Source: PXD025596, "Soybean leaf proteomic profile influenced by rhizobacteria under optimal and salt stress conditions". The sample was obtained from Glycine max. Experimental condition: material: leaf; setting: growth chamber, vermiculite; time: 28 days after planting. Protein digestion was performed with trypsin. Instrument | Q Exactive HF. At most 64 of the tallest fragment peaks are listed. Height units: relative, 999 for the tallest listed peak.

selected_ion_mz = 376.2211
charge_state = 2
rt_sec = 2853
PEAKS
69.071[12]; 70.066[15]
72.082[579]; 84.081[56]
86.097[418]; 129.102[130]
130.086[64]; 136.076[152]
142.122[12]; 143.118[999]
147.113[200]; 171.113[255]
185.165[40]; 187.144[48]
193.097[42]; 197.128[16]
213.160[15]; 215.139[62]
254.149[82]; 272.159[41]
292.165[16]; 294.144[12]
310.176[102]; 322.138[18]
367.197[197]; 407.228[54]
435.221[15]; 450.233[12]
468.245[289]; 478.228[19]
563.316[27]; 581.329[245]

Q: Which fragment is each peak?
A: 147.113: y1; 310.176: y2; 367.197: y3; 468.245: y4; 581.329: y5; 171.113: b2; 129.102: y1-H2O; 130.086: y1-NH3; 292.165: y2-H2O; 450.233: y4-H2O; 563.316: y5-H2O; 143.118: a2; 185.165: internal VI-CO; 187.144: internal IT-CO; 197.128: internal IT-H2O; 213.160: internal VI; 215.139: internal IT; 254.149: internal ITG-H2O; 272.159: internal ITG; 322.138: internal TGY; 435.221: internal ITGY; 72.082: Imm-V; 84.081: Imm-K-NH3; 86.097: Imm-L/I; 136.076: Imm-Y

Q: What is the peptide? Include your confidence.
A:
1) AVITGYK	0.99

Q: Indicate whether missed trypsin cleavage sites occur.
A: None.

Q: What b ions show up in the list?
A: b2.

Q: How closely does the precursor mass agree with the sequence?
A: We calculate m/z 376.2211, so the error is +0.1 ppm.